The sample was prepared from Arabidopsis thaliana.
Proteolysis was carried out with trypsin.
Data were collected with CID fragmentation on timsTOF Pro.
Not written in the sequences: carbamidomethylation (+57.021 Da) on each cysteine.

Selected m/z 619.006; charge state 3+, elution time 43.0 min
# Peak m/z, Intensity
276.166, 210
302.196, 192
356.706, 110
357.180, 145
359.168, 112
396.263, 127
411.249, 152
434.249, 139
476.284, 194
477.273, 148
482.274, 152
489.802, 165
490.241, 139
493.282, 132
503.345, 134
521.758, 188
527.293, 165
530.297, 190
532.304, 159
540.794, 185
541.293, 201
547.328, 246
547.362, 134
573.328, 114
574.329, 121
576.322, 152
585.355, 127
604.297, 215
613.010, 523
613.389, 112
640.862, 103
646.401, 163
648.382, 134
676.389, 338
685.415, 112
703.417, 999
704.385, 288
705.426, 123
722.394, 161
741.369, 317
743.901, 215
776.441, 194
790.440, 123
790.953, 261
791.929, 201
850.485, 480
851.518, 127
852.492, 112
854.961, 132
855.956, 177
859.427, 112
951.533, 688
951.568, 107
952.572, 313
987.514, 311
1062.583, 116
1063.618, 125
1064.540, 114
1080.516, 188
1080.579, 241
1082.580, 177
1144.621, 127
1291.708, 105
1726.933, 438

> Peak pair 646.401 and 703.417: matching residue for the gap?
The spacing of 57.016 matches glycine (G), whose residue mass is 57.021.

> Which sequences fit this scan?
KFDALTVETFGTRIEK
P(correct): 99%
Could also be: none

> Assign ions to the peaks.
  646.401 y5
  703.417 y6
  850.485 y7
  951.533 y8
  1080.579 y9
  540.794 y9++
  640.862 y11++
  1726.933 y15
  790.440 b14++
  854.961 b15++
  685.415 y6-H2O
  1062.583 y9-H2O
  987.514 b9-H2O
  613.010 p-H2O+++
  541.293 y9++ 13C

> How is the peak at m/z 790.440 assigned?
The peak at m/z 790.440 is b14++: the first 14 residues (KFDALTVETFGTRI), charge 2+.

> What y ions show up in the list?
y5, y6, y7, y8, y9, y11 and y15.

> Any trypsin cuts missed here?
2 (after K1 and R13).

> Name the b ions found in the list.
b14 and b15.